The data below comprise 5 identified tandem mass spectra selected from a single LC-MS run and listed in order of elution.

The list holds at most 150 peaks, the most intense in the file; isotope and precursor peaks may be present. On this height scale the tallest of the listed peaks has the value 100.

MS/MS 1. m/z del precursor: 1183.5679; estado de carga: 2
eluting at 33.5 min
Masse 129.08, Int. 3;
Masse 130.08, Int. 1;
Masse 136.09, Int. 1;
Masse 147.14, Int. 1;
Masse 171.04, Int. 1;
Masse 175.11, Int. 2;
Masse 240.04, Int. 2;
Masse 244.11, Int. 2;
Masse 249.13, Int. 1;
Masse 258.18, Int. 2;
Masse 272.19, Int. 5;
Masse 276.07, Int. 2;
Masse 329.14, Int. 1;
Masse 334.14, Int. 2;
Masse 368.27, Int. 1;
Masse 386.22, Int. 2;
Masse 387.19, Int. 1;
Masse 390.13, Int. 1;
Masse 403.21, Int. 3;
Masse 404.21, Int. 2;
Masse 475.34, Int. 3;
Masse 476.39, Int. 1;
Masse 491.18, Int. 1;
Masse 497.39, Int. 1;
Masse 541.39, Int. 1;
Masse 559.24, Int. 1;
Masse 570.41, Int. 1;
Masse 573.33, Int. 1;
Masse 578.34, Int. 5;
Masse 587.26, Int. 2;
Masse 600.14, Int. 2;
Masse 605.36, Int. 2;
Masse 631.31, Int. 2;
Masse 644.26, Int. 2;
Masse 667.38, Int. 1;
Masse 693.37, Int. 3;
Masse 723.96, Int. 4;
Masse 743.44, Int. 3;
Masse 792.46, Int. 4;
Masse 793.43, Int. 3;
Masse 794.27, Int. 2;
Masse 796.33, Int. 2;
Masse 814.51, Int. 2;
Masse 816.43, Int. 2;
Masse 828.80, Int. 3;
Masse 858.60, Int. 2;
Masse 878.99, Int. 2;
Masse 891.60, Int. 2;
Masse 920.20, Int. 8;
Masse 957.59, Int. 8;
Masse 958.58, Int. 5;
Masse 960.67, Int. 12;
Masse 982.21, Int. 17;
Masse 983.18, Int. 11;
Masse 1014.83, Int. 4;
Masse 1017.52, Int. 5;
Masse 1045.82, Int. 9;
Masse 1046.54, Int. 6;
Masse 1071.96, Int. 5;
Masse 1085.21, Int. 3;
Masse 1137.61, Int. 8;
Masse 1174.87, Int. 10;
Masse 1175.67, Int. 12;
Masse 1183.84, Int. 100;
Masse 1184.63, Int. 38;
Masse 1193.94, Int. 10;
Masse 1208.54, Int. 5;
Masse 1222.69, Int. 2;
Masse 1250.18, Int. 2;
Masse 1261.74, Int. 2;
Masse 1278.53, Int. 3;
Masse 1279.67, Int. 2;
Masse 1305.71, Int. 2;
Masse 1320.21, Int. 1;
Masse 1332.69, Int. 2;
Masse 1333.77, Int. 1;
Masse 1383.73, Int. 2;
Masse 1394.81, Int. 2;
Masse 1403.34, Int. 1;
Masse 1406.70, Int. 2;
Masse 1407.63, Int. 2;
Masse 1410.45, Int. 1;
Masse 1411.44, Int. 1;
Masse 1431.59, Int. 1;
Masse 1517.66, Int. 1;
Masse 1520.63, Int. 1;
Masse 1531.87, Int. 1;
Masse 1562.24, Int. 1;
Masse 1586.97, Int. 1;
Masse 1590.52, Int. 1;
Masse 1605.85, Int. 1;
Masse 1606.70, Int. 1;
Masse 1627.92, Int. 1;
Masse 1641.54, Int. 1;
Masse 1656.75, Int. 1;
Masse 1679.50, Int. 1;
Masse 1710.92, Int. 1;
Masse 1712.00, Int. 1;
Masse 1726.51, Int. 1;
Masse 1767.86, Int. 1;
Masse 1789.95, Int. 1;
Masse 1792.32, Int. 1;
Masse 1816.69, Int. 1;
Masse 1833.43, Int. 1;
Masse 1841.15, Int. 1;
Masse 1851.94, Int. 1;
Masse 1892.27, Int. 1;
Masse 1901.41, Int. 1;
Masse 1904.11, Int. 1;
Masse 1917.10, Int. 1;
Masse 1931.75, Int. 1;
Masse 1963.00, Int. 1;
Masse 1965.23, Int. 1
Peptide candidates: {"LYGLGTGVAQKQNEDVDCAQEK": "99%"}
Matched intensity: 24%
Protein: CCR4-NOT transcription complex subunit 8 (Cnot8, Q9D8X5)
Peak assignments: 982.21: b19 2+, 960.67: b10, 1174.87: prec-H2O 2+, 1045.82: y20 2+, 578.34: y5, 792.46: y7, 693.37: y6, 743.44: b8-H2O, 1278.53: y11, 129.08: y1-H2O, 475.34: y4, 793.43: y7 13C, 258.18: y2-H2O, 1279.67: y11 13C, 814.51: b9-H2O, 334.14: b3, 1406.70: y12, 644.26: b7-H2O, 276.07: y2, 386.22: y3-H2O, 587.26: b6-H2O, 1407.63: y12 13C, 605.36: b6, 249.13: a2, 147.14: y1, 136.09: imm(Y), 1517.66: y13-NH3, 1963.00: b19

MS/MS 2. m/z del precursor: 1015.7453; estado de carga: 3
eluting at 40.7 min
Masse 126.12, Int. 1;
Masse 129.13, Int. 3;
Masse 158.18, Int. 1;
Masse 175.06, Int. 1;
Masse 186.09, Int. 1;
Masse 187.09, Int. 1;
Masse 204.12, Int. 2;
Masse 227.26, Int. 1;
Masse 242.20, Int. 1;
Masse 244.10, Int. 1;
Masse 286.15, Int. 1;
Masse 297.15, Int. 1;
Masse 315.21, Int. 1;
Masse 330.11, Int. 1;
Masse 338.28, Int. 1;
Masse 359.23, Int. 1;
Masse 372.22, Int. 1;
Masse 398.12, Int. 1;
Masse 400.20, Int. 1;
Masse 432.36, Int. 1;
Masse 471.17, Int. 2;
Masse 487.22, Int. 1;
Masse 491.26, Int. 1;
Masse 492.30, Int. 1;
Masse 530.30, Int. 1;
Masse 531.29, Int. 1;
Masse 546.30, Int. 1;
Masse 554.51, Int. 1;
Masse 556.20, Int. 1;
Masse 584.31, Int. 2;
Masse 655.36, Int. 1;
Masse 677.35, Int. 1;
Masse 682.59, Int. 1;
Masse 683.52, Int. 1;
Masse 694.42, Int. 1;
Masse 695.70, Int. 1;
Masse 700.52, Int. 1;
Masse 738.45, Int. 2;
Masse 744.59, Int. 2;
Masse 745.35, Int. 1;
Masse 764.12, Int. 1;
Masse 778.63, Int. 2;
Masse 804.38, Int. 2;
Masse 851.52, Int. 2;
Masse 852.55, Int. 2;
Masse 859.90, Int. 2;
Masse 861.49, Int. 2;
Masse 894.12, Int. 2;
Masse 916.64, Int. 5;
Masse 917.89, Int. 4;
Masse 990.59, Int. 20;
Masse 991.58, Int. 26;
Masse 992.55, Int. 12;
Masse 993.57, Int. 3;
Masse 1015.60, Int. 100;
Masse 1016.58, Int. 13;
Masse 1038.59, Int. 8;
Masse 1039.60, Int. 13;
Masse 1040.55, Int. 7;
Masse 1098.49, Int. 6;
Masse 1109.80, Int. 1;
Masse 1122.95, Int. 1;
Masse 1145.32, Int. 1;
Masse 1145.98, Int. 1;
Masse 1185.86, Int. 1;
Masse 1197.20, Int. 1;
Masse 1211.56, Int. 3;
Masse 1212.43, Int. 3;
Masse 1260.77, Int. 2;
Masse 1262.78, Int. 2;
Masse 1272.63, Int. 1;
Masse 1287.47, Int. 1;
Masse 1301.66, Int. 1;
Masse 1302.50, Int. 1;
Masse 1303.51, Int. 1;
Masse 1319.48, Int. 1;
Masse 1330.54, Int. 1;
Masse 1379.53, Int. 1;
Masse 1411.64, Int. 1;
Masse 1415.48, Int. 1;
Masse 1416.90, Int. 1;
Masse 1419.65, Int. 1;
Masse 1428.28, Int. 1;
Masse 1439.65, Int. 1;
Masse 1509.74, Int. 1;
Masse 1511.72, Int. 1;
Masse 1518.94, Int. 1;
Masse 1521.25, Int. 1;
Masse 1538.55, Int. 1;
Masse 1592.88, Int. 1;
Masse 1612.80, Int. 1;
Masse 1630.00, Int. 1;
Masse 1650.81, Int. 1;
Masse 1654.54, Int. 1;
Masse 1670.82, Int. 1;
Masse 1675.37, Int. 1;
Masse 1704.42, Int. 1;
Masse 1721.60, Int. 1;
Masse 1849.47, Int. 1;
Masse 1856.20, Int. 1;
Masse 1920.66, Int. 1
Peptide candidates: {"KDKEDDGGEDDDANCNLICGDEYGPETK": "90%"}
Matched intensity: 10%
Protein: ATP-dependent RNA helicase A (Dhx9, O70133)
Peak assignments: 1098.49: y10, 917.89: b17 2+, 129.13: y1-H2O, 1211.56: y11, 1212.43: y11 13C, 804.38: b15 2+, 861.49: b16 2+, 244.10: b2, 694.42: y6, 677.35: y6-NH3, 1302.50: b12-NH3, 372.22: b3, 1303.51: b12-NH3 13C, 1319.48: b12, 359.23: y3-H2O, 1721.60: b16

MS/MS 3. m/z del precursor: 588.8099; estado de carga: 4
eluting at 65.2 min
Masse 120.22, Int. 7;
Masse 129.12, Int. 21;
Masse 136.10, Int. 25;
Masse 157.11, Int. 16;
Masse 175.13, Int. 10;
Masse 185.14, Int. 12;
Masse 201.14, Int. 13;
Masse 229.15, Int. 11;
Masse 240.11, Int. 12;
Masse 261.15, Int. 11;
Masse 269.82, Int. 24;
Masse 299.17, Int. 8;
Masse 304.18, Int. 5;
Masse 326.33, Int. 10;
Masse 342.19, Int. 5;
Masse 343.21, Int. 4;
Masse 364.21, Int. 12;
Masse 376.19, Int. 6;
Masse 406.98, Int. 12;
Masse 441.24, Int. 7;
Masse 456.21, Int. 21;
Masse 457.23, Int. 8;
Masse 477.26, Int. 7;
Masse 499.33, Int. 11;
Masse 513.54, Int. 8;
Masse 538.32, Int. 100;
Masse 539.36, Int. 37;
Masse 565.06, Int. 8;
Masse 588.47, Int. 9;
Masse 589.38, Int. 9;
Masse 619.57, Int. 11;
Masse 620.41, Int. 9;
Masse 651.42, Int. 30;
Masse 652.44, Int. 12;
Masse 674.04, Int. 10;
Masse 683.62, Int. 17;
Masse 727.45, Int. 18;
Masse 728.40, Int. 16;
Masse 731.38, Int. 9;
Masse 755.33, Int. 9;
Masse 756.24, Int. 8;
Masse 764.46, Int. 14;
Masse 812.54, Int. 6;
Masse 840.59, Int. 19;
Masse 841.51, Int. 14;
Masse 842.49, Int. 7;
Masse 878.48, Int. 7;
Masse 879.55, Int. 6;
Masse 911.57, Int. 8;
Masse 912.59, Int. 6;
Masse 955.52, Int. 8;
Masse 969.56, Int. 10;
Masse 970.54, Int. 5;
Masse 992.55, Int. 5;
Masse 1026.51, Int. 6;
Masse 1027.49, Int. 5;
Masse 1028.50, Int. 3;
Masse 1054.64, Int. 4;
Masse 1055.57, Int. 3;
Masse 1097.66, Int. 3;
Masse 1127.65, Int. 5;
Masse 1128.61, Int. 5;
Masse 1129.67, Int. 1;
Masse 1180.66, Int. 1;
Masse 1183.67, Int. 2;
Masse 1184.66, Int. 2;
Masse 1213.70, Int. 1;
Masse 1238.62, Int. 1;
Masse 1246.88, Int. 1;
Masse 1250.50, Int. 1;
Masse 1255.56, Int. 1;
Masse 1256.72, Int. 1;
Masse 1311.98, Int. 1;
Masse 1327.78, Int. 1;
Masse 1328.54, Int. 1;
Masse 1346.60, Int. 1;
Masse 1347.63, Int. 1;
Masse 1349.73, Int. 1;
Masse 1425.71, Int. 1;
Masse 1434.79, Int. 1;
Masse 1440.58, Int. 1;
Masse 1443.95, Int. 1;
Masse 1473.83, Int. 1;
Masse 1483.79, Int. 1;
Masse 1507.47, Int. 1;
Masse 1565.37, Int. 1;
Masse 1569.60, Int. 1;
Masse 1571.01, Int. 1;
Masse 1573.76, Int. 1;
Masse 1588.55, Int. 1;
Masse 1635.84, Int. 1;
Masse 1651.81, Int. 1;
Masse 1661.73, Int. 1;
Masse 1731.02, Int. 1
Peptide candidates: {"LDLKAEGLEQQTDFLLPHER": "99%"}
Matched intensity: 54%
Protein: Zinc finger protein 318 (Znf318, Q99PP2)
Peak assignments: 538.32: y4, 539.36: y4 13C, 651.42: y5, 269.82: y4 2+, 456.21: y7 2+ or y11-H2O 3+, 840.59: b8, 727.45: b7, 157.11: y1-H2O, 764.46: y6, 201.14: a2, 364.21: b7 2+, 619.57: y10-H2O 2+, 229.15: b2, 969.56: b9, 326.33: y5 2+, 175.13: y1, 911.57: y7, 441.24: y3, 120.22: imm(F), 1026.51: y8, 812.54: a8, 1127.65: y9, 1027.49: y8 13C, 342.19: b3, 970.54: b9 13C, 304.18: y2, 1097.66: b10

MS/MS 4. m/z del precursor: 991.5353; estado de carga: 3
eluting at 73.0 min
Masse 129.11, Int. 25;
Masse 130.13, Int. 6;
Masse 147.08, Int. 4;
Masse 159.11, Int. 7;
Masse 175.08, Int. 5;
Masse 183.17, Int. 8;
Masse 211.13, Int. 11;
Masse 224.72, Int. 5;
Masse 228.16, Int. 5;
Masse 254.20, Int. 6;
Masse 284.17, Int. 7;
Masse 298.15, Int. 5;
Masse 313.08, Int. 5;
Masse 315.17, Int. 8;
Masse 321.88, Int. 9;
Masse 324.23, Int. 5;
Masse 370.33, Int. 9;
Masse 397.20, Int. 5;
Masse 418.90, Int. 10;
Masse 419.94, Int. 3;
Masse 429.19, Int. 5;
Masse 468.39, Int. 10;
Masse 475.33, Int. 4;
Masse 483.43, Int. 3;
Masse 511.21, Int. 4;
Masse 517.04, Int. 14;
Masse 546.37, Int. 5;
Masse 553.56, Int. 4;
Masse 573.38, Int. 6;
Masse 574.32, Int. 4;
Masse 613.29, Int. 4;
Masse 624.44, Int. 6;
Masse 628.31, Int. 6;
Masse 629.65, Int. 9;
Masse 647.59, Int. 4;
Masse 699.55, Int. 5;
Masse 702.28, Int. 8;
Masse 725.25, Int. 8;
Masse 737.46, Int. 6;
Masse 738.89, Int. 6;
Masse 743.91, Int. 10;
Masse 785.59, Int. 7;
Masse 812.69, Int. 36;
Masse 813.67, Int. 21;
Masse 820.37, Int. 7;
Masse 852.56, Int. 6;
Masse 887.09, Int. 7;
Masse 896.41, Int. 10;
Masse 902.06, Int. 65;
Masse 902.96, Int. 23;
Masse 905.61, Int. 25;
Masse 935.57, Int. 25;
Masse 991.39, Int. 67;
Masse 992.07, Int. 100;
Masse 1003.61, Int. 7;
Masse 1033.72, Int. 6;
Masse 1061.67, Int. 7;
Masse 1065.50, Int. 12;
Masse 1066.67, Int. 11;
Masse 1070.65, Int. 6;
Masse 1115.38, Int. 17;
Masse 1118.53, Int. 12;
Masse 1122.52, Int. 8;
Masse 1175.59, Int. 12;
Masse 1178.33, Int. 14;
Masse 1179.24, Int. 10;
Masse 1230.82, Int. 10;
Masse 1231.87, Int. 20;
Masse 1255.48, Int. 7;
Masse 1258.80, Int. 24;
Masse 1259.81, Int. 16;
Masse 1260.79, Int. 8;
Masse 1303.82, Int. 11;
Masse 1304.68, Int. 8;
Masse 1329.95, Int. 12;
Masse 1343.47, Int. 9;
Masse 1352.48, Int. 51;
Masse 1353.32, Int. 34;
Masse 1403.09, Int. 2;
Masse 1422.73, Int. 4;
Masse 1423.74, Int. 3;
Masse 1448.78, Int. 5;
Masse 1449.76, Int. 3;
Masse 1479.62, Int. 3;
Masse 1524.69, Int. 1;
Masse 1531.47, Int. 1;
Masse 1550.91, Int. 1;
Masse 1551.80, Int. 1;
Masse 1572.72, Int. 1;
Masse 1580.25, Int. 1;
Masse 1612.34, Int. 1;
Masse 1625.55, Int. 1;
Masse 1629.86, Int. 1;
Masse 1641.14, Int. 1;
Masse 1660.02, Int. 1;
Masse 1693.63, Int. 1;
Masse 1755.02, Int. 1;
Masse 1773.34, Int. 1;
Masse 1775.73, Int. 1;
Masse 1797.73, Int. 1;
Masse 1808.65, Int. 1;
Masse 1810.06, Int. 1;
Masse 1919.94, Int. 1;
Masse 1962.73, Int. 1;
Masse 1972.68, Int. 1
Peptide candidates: {"KVSPVIIDNTNLQAWEMKPYVALSQK": "99%"}
Matched intensity: 20%
Protein: NEDD4-binding protein 2-like 2 (N4bp2, F8VQG7)
Peak assignments: 905.61: y8, 129.11: y1-H2O, 1231.87: y21 2+, 1175.59: y20 2+, 1329.95: y23 2+, 1118.53: y19 2+, 211.13: b2-NH3, 315.17: b3, 159.11: imm(W), 887.09: y23 3+, 852.56: b8, 624.44: b6, 628.31: y6-NH3, 737.46: b7, 1033.72: y9, 546.37: y5, 298.15: b3-NH3, 228.16: b2, 313.08: b6 2+, 147.08: y1, 647.59: y11 2+, 475.33: y4, 511.21: b5, 1479.62: y12, 1550.91: y13

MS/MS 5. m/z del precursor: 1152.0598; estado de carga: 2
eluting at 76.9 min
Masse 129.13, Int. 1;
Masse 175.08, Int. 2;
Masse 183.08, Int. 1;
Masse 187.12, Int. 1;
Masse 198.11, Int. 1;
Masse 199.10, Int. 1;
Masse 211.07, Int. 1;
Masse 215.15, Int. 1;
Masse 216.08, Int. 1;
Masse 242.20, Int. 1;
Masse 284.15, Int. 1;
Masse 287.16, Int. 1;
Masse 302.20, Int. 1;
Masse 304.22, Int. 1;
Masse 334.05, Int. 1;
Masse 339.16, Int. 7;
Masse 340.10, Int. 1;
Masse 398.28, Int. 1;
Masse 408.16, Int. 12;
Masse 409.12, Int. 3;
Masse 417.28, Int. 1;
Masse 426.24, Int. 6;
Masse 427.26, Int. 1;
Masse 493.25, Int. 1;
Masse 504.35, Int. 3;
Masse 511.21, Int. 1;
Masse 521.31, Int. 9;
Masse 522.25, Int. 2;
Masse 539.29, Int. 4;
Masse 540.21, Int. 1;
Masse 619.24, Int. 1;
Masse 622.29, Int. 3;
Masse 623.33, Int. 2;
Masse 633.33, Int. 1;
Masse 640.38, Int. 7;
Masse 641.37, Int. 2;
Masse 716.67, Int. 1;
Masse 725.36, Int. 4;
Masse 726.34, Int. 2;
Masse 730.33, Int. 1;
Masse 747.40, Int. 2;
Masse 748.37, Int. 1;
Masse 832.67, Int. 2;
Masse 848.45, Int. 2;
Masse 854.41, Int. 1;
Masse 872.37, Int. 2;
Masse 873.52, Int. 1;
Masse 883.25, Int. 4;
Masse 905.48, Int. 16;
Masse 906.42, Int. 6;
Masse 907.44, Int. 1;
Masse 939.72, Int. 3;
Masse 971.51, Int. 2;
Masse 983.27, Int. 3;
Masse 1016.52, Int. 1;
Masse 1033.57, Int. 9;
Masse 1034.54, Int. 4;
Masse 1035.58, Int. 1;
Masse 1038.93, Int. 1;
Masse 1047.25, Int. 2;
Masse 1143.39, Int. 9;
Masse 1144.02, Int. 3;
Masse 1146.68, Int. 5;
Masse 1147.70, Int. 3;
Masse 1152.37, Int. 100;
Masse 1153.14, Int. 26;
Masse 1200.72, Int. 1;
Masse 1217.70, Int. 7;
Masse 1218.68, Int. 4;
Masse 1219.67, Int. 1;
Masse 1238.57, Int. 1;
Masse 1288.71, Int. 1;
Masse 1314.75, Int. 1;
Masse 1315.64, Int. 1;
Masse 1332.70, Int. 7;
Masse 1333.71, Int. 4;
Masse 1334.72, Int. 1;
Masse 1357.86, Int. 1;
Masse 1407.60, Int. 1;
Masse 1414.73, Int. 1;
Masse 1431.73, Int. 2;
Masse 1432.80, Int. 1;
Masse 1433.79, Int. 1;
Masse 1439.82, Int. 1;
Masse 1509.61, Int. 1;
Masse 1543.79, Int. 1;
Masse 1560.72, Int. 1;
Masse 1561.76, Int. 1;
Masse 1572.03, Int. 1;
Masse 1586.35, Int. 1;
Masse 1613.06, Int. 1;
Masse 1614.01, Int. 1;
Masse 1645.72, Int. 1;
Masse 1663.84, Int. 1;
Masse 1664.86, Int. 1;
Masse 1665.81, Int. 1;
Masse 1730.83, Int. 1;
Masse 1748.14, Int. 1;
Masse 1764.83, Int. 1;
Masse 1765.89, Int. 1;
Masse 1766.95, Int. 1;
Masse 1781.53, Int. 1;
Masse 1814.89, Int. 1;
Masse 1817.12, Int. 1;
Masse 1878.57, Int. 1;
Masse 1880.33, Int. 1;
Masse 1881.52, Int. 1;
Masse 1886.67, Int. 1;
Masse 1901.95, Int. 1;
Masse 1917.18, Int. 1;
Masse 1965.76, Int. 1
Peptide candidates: {"(pyro)-QVQSLTCEVDALKGTNESLER": "99%"}
Matched intensity: 55%
Protein: Vimentin (Vim, P20152)
Peak assignments: 905.48: y8, 408.16: b4-H2O, 1143.39: prec-H2O 2+, 1033.57: y9, 521.31: b5-H2O, 1332.70: y12, 640.38: b6, 1217.70: y11, 339.16: b3, 426.24: b4, 906.42: y8 13C, 1146.68: y10, 883.25: y16 2+, 1333.71: y12 13C, 1218.68: y11 13C, 725.36: b7-H2O, 539.29: b5, 1034.54: y9 13C, 1144.02: prec-NH3 2+, 504.35: y4, 983.27: y18 2+, 1147.70: y10 13C, 939.72: y17 2+, 622.29: b6-H2O, 175.08: y1, 872.37: b8, 747.40: y6, 971.51: b9, 832.67: y15 2+, 1431.73: y13, 641.37: b6 13C, 848.45: y7, 1047.25: y19 2+, 716.67: y13 2+, 427.26: b4 13C, 398.28: a4, 873.52: b8 13C, 540.21: b5 13C, 1432.80: y13 13C, 633.33: y5, 183.08: a2, 854.41: b8-H2O, 211.07: b2, 511.21: a5, 304.22: y2, 1315.64: y12-NH3, 1016.52: y9-NH3, 417.28: y3, 748.37: y6 13C, 1765.89: y16 13C, 730.33: y6-NH3, 1764.83: y16, 1200.72: y11-NH3, 1663.84: y15, 1560.72: y14, 1664.86: y15 13C, 1314.75: y12-H2O, 287.16: y2-NH3, 1414.73: y13-NH3, 1561.76: y14 13C

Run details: The sample is from Mus musculus. Sample details: strain: TX1072 female embryonic stem cell line or derived clone; material: embryonic stem cell nuclear extract; extract: anti-FLAG immunoprecipitation, on-bead digest. Proteolysis was carried out with trypsin. The instrument in this experiment was Orbitrap Fusion; ions were fragmented by HCD. Expect fragment mass errors of up to 0.5 m/z.